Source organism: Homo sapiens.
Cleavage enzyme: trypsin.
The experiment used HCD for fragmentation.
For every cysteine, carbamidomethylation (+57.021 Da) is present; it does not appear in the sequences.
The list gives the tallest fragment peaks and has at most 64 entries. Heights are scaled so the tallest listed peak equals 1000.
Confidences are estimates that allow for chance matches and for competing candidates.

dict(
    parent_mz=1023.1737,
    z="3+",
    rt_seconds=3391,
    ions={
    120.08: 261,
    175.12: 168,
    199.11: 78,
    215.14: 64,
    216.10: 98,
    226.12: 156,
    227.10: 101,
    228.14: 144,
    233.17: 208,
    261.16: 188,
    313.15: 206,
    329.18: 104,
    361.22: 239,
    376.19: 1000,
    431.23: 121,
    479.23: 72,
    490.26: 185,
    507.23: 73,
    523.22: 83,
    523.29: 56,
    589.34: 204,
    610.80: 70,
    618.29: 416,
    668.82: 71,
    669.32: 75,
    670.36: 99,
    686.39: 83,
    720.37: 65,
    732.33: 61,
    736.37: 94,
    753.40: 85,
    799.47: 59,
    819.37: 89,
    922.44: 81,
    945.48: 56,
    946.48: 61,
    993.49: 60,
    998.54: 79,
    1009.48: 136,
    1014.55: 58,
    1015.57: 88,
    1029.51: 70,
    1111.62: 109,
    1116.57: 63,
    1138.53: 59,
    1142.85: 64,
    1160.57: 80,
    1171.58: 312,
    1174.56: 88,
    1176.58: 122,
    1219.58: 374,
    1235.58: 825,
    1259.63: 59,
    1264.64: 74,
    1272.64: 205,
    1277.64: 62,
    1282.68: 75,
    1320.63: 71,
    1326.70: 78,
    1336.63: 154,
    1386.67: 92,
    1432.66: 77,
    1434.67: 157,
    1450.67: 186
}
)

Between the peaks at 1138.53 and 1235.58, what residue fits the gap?
The peaks are 97.05 apart, matching proline (P) with residue mass 97.05.

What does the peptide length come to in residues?
26 residues in total.

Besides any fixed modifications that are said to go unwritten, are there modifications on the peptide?
Yes. The peptide carries the following: oxidation on M21.

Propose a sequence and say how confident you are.
#1 FLDMPQSPLFTLNLNTPESWM[Oxidation]VESVR (prob. 99%)

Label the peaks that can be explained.
175.12,y_1
361.22,y_3
490.26,y_4
589.34,y_5
736.37,y_6
922.44,y_7
1009.48,y_8
1138.53,y_9
1235.58,y_10
618.29,y_10++
1336.63,y_11
668.82,y_11++
1450.67,y_12
261.16,b_2
376.19,b_3
507.23,b_4
732.33,b_6
819.37,b_7
1029.51,b_9
1176.58,b_10
1277.64,b_11
945.48,y_8-CH4SO
1171.58,y_10-CH4SO
1386.67,y_12-CH4SO
1432.66,y_12-H2O
1272.64,y_22-NH3++
233.17,a_2
479.23,a_4
199.11,internal TP
215.14,internal TL
216.10,internal QS
226.12,internal PQ
227.10,internal PE
228.14,internal LN
313.15,internal PQS
329.18,internal TLN
523.29,internal PQSPL
670.36,internal PQSPLF
686.39,internal PLFTLN
120.08,immonium F
669.32,y_11++ isotope
946.48,y_8-CH4SO isotope